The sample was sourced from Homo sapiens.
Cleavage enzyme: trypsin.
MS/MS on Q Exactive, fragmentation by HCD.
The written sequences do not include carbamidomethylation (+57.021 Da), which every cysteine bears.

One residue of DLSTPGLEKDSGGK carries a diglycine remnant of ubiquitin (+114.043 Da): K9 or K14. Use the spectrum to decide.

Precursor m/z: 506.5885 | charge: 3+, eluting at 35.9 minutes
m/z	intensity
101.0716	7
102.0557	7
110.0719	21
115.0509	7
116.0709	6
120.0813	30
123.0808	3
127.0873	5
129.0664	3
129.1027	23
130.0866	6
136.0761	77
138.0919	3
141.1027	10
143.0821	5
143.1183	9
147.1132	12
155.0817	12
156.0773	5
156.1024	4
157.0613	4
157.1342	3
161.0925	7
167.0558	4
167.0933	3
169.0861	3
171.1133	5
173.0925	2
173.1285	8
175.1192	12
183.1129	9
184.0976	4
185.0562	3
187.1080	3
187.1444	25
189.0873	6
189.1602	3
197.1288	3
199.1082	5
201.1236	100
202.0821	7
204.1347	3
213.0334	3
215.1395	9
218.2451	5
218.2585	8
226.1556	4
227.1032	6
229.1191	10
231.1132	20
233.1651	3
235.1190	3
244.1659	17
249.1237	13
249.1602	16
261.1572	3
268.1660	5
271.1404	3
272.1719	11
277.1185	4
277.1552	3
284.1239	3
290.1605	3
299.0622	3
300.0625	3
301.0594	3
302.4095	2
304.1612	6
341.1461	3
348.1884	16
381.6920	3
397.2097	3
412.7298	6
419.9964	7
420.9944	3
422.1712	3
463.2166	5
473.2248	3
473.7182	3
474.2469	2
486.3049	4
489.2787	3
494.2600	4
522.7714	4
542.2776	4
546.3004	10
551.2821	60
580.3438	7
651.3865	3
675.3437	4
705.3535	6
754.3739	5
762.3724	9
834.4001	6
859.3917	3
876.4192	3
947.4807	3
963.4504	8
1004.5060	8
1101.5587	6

The site of modification is K9; the peptide is DLSTPGLEK[+114.0429]DSGGK. There is a fit between y1 at 147.1132, y4 at 348.1884 and y5 at 463.2166 and K9, and none between y1 at 147.1132, y4 at 348.1884 and y5 at 463.2166 and K14.

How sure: high, 99%
Ion assignments: 102.06 imm(E) | 129.10 y1-H2O | 130.09 y1-NH3 | 147.11 y1 | 187.11 y2-NH3 | 201.12 a2 | 202.08 internal SGG | 204.13 y2 | 229.12 b2 | 261.16 y3 | 268.17 internal PGL | 348.19 y4 | 397.21 internal PGLE | 463.22 y5 | 474.25 y8^2 | 542.28 y10-H2O^2 | 551.28 y10^2 | 705.35 y6 | 754.37 internal PGLEK[+114.0429]D | 834.40 y7 | 947.48 y8 | 1004.51 y9 | 1101.56 y10